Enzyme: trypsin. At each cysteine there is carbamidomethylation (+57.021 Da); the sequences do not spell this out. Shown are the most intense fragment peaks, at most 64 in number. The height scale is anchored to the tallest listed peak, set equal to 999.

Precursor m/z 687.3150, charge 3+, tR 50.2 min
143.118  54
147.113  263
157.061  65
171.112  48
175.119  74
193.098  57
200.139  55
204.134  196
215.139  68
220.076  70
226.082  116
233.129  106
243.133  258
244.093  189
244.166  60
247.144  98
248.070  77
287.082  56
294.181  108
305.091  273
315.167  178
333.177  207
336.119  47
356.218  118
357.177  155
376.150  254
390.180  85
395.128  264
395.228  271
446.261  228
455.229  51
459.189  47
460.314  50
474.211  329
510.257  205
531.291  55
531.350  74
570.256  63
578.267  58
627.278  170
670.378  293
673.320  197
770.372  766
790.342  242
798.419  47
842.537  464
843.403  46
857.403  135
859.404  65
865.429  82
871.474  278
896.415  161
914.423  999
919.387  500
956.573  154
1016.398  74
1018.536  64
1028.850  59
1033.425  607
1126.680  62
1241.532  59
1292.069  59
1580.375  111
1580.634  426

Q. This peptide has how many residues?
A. 17 residues long.

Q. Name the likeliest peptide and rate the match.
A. KYYDGYENIGSPYDTFK
Est. probability: 0.99

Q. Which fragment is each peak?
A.
143.118 → int(IG-CO)
147.113 → y1
171.112 → int(IG)
226.082 → int(EN-H2O)
244.093 → int(EN)
294.181 → y2
336.119 → int(YDG)
357.177 → int(ENI)
376.150 → int(PYD)
395.228 → y3
455.229 → b3
510.257 → y4
570.256 → b4
627.278 → b5
673.320 → y5
770.372 → y6
790.342 → b6
857.403 → y7
896.415 → y8-H2O
914.423 → y8
919.387 → b7
1016.398 → b8-NH3
1033.425 → b8

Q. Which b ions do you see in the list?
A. b3, b4, b5, b6, b7 and b8.

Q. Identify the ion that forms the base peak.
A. At m/z 914.423: y8, corresponding to the last 8 residues (GSPYDTFK), charge 1+.